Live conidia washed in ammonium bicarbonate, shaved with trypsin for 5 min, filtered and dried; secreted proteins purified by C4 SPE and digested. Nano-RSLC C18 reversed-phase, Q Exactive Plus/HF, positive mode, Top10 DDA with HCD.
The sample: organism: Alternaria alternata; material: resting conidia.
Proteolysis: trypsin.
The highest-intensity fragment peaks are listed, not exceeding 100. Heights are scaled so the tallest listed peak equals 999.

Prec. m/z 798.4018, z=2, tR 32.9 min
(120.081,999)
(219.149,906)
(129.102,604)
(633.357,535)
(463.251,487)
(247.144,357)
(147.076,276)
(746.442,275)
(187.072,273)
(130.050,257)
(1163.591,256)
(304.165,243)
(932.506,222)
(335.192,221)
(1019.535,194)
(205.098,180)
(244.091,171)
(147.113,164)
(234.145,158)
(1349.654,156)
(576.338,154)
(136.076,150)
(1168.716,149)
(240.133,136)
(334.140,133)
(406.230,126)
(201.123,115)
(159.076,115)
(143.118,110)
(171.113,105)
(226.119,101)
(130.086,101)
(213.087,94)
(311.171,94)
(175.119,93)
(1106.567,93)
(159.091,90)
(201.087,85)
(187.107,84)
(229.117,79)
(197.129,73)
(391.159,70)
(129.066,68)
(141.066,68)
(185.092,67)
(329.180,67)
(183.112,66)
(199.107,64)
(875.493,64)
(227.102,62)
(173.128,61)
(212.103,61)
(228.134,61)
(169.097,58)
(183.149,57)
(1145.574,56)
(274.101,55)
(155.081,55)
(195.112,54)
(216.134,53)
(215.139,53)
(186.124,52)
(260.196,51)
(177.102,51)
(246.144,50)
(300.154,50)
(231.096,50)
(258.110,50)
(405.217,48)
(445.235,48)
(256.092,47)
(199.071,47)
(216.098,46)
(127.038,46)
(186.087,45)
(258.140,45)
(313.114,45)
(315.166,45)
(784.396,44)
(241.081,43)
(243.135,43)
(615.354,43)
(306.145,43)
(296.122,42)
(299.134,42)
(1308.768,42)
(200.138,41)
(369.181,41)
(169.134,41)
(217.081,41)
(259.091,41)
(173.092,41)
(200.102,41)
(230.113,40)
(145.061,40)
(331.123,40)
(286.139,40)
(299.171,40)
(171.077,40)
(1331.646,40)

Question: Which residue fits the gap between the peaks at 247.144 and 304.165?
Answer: Observed 57.021, residue mass 57.021, matched to glycine (G).

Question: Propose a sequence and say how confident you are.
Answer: VFGEGSSGELGLGATSK
Reliability: firm, 99%

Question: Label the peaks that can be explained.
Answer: {"y1": 147.11, "y2": 234.15, "y3": 335.19, "y4": 406.23, "y5": 463.25, "y6": 576.34, "y7": 633.36, "y8": 746.44, "y10": 932.51, "y11": 1019.54, "y12": 1106.57, "y13": 1163.59, "y15": 1349.65, "b2": 247.14, "b3": 304.17, "y1-H2O": 129.10, "y1-NH3": 130.09, "y2-H2O": 216.13, "y13-H2O": 1145.57, "y15-H2O": 1331.65, "a2": 219.15, "internal GA": 129.07, "internal LG-CO": 143.12, "internal GS": 145.06, "internal AT-H2O": 155.08, "internal GE-CO": 159.08, "internal LG": 171.11, "internal AT": 173.09, "internal FG-CO": 177.10, "internal GE": 187.07, "internal FG": 205.10, "internal GAT-H2O": 212.10, "internal EL-CO": 215.14, "internal GLG": 228.13, "internal GAT": 230.11, "internal EL": 243.14, "internal GEG": 244.09, "internal EGS-H2O": 256.09, "internal EGS": 274.10, "internal GLGA": 299.17, "internal GEL": 300.15, "internal GEGS": 331.12, "internal FGE": 334.14, "internal FGEG": 391.16, "immonium F": 120.08}